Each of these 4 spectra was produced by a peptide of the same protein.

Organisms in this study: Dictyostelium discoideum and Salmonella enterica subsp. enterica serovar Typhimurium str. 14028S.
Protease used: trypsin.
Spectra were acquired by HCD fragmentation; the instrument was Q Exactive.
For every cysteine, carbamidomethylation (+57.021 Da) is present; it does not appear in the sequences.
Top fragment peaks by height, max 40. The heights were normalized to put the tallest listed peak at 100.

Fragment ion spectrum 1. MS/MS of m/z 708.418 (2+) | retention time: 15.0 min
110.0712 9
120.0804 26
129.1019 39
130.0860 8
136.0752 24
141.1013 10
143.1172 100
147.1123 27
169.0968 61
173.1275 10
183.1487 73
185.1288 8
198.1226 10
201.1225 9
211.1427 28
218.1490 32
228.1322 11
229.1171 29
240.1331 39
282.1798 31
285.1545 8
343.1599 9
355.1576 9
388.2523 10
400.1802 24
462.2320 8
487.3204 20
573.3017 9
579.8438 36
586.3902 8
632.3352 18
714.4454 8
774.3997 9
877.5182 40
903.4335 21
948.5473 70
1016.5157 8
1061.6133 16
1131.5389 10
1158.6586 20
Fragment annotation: [(147.1123, "y1 +K"), (218.1490, "y2 +A"), (388.2523, "y4 +AV"), (487.3204, "y5 +V"), (586.3902, "y6 +V"), (714.4454, "y7 +Q"), (877.5182, "y8 +Y"), (948.5473, "y9 +A"), (579.8438, "y11(2+) +PI"), (129.1019, "y1-H2O"), (130.0860, "y1-NH3"), (201.1225, "y2-NH3"), (169.0968, "b2-H2O"), (240.1331, "b3-H2O"), (183.1487, "int. PI-CO"), (185.1288, "int. IA"), (211.1427, "int. PI"), (228.1322, "int. QV"), (282.1798, "int. API"), (462.2320, "int. AYQV"), (573.3017, "int. PIAYQ"), (136.0752, "immonium Y")]
Rank 1: VSAPIAYQVVAVAK [confident]

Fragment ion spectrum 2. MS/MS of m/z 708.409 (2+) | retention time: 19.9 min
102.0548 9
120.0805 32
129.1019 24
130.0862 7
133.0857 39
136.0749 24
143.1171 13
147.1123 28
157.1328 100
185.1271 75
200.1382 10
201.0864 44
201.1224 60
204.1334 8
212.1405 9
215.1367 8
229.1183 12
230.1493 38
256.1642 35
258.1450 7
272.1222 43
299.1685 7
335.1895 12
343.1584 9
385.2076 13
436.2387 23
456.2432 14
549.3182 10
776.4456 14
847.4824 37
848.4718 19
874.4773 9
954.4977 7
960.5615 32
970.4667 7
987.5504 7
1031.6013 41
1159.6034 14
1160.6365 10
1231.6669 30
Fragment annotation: [(147.1123, "y1 +K"), (335.1895, "y3 +TS"), (436.2387, "y4 +T"), (549.3182, "y5 +L"), (776.4456, "y7 +NL"), (847.4824, "y8 +A"), (960.5615, "y9 +L"), (1031.6013, "y10 +A"), (1160.6365, "y11 +E"), (1231.6669, "y12 +A"), (185.1271, "b2 +AI"), (256.1642, "b3 +A"), (385.2076, "b4 +E"), (456.2432, "b5 +A"), (129.1019, "y1-H2O"), (130.0862, "y1-NH3"), (157.1328, "a2"), (201.0864, "int. AE"), (215.1367, "int. LT"), (272.1222, "int. AEA"), (299.1685, "int. LAN"), (102.0548, "immonium E")]
Rank 1: AIAEALANLLTTSK [confident]

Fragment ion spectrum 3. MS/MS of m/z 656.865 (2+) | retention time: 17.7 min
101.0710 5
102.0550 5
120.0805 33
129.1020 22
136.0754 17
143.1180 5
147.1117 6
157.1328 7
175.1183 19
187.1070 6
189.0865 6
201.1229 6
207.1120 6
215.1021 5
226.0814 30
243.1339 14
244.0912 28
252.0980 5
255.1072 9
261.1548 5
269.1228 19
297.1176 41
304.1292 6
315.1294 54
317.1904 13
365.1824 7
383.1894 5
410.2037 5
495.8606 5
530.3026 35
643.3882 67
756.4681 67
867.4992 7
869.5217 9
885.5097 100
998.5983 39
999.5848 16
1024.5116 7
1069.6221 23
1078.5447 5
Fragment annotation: [(175.1183, "y1 +R"), (317.1904, "y3 +AA"), (530.3026, "y5 +NV"), (643.3882, "y6 +L"), (756.4681, "y7 +L"), (885.5097, "y8 +E"), (998.5983, "y9 +L"), (1069.6221, "y10 +A"), (244.0912, "b2 +EN"), (315.1294, "b3 +A"), (867.4992, "y8-H2O"), (226.0814, "b2-H2O"), (297.1176, "b3-H2O"), (410.2037, "b4-H2O"), (102.0550, "a1"), (243.1339, "int. LE")]
Rank 1: ENALELLNVAAR [confident]

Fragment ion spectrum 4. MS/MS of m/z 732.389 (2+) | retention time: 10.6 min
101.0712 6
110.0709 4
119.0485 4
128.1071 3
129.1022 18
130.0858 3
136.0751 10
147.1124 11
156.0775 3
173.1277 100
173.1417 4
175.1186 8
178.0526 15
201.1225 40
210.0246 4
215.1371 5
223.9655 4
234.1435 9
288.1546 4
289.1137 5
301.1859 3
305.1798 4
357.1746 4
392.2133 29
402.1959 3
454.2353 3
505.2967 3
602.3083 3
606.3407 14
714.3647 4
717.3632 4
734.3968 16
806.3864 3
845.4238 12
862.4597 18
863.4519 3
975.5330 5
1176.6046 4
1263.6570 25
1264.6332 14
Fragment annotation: [(147.1124, "y1 +K"), (234.1435, "y2 +S"), (305.1798, "y3 +A"), (392.2133, "y4 +S"), (505.2967, "y5 +I"), (606.3407, "y6 +T"), (734.3968, "y7 +Q"), (862.4597, "y8 +Q"), (975.5330, "y9 +L"), (1176.6046, "y11 +SN"), (1263.6570, "y12 +S"), (201.1225, "b2 +TV"), (288.1546, "b3 +S"), (602.3083, "b6 +SNL"), (129.1022, "y1-H2O"), (130.0858, "y1-NH3"), (717.3632, "y7-NH3"), (845.4238, "y8-NH3"), (357.1746, "b4-H2O"), (173.1277, "a2"), (215.1371, "int. TI"), (289.1137, "int. SSN"), (402.1959, "int. SSNL"), (101.0712, "immonium Q")]
Rank 1: TVSSNLQQTISASK [confident]

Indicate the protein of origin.
Talin-B (talB, Q54K81, Dictyostelium discoideum).